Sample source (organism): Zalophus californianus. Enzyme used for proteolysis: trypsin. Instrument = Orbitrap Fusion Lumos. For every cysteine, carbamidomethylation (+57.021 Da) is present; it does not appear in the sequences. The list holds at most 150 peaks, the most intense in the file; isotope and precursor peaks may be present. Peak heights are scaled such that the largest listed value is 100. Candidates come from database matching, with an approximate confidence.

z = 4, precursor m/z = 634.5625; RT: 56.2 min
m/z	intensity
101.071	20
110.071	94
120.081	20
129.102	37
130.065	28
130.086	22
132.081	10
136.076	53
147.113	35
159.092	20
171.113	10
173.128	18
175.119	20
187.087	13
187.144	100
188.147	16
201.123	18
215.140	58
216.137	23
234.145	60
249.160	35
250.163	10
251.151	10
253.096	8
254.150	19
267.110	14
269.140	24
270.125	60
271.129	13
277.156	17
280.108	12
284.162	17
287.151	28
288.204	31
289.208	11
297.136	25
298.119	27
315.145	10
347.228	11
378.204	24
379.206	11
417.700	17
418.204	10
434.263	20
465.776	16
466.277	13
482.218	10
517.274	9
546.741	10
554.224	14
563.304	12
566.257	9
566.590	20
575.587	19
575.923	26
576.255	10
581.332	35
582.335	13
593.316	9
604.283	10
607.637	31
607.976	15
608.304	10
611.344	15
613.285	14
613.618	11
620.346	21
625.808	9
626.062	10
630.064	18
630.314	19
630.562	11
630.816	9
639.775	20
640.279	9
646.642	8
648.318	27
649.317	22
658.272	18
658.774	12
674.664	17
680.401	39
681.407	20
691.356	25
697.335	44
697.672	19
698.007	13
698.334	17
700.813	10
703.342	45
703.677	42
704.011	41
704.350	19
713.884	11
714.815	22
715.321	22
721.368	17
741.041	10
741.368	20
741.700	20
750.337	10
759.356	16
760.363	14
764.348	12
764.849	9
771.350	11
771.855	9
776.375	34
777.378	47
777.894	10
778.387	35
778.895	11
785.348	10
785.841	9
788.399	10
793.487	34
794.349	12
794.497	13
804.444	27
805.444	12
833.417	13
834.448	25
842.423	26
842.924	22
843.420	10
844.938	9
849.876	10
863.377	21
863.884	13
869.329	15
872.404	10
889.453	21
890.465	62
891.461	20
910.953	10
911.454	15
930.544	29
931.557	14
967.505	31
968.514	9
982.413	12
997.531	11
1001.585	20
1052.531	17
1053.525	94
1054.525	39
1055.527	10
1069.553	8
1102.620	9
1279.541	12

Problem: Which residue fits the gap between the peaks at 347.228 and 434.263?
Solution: gap=87.035; residue=serine (S); residue mass=87.032

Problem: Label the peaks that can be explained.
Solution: 147.113: y1, 234.145: y2, 347.228: y3, 434.263: y4, 581.332: y5, 680.401: y6, 793.487: y7, 930.544: y8, 465.776: y8++, 1001.585: y9, 1102.620: y10, 620.346: y11++, 777.894: y14++, 842.423: y15++, 910.953: y16++, 607.637: y16+++, 703.342: y19+++, 741.041: y20+++, 315.145: b2, 129.102: y1-H2O, 130.086: y1-NH3, 216.137: y2-H2O, 611.344: y11-H2O++, 833.417: y15-H2O++, 297.136: b2-H2O, 298.119: b2-NH3, 697.335: b6-H2O, 417.700: b7-H2O++, 482.218: b8-H2O++, 546.741: b9-H2O++, 1279.541: b11-NH3, 639.775: b11-H2O++, 794.349: b14-H2O++, 863.377: b15-NH3++, 101.071: a1, 287.151: a2, 630.064: p-H2O++++, 630.314: p-NH3++++, 173.128: internal LS-CO, 201.123: internal LS, 251.151: internal HL, 253.096: internal DH, 267.110: internal EH, 110.071: imm. H, 120.081: imm. F, 159.092: imm. W, 418.204: b7-H2O++ M+1, 466.277: y8++ M+1, 582.335: y5 M+1, 607.976: y16+++ M+1, 630.562: p-NH3++++ M+1, 630.816: p-NH3++++ M+2, 640.279: b11-H2O++ M+1, 681.407: y6 M+1, 698.334: b6-H2O M+1, 703.677: y19+++ M+1, 704.011: y19+++ M+2, 704.350: y19+++ M+3, 794.497: y7 M+1, 842.924: y15++ M+1, 843.420: y15++ M+2, 863.884: b15-NH3++ M+1, 911.454: y16++ M+1

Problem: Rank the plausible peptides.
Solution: QWLSAEHEEADHTAHLVFSLSK
Probability correct: 0.99
Not ruled out: -

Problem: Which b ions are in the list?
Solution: b2.

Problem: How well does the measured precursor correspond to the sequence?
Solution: We calculate m/z 634.5620, so the error is +0.7 ppm.